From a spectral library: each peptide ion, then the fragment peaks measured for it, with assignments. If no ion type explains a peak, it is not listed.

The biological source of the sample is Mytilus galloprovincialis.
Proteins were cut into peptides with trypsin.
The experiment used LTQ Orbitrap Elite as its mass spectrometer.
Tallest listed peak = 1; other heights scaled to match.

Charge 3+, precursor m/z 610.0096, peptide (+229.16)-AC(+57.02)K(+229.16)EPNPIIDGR
158.092:0.111(y1-17) 175.119:0.180(y1) 215.113:0.094(y2-17) 230.170:0.595(intact tag) 232.140:1.000(y2) 301.206:0.080(b1) 330.139:0.056(y3-17) 460.251:0.127(y4) 461.234:0.070(b2) 573.333:0.051(y5)
653.362:0.055(y6-17) 670.388:0.385(y6) 864.451:0.059(y8-17) 881.482:0.558(y8) 947.535:0.104(b4) 1010.524:0.072(y9)
Probability: 0.99

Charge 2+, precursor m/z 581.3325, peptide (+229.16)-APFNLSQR
120.081:0.043(Imm-F) 158.093:0.034(y1-17) 175.118:0.200(y1) 230.170:1.000(intact tag) 273.212:0.299(a1) 286.150:0.040(y2-17) 301.207:0.315(b1) 303.177:0.046(y2) 359.171:0.255(internal PFN) 373.182:0.045(y3-17)
472.255:0.061(internal PFNL) 503.290:0.037(y4) 517.333:0.039(a3) 545.327:0.142(b3) 600.307:0.050(y5-17) 617.333:0.068(y5) 631.379:0.065(a4) 659.371:0.446(b4) 744.454:0.059(a5) 764.402:0.117(y6)
772.455:0.073(b5) 844.428:0.072(y7-17) 859.484:0.044(b6) 861.455:0.684(y7)
Probability: 0.99

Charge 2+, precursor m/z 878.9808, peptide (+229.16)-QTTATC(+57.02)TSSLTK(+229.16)
230.170:1.000(intact tag) 330.234:0.291(a1) 358.229:0.517(b1) 459.277:0.432(b2) 477.323:0.484(y2) 560.325:0.284(b3) 631.359:0.204(b4) 732.405:0.186(b5) 764.474:0.243(y5) 1126.599:0.290(y8)
1167.541:0.237(b9) 1399.712:0.572(y11)
Probability: 0.99

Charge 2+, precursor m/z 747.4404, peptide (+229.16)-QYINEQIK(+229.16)
136.075:0.034(Imm-Y) 230.170:1.000(intact tag) 330.233:0.224(a1) 358.228:0.514(b1) 376.275:0.406(y1) 489.359:0.147(y2) 493.296:0.161(a2) 520.237:0.040(internal YINE) 521.291:0.444(b2) 600.389:0.053(y3-17)
606.379:0.076(a3) 617.419:0.139(y3) 634.376:0.236(b3) 843.474:0.055(y5-17) 860.500:0.302(y5) 877.461:0.345(b5) 973.582:0.148(y6) 977.518:0.086(a6) 1005.519:0.285(b6) 1118.610:0.048(b7)
1136.646:0.245(y7)
Probability: 0.99

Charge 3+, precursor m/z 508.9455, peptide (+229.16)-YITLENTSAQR
102.054:0.225(Imm-E) 136.075:0.353(Imm-Y) 158.093:0.120(y1-17) 175.119:0.675(y1) 230.170:1.000(intact tag) 374.214:0.084(y3) 393.232:0.344(b1) 461.245:0.152(y4) 478.322:0.097(a2) 506.315:0.418(b2)
562.292:0.119(y5) 607.363:0.561(b3) 658.323:0.113(y6-18) 676.334:0.169(y6) 849.488:0.177(b5)
Probability: 0.99

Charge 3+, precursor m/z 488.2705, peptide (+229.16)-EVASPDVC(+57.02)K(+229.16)
230.170:0.643(intact tag) 359.213:0.323(b1) 376.276:0.676(y1) 430.286:0.088(a2) 458.281:0.375(b2) 501.326:0.068(a3) 529.319:0.545(b3) 536.306:1.000(y2) 588.354:0.174(a4) 598.338:0.157(b4-18)
616.350:0.473(b4) 635.376:0.242(y3) 750.403:0.337(y4) 810.417:0.081(b6-18) 828.431:0.610(b6) 847.450:0.081(y5)
Probability: 0.99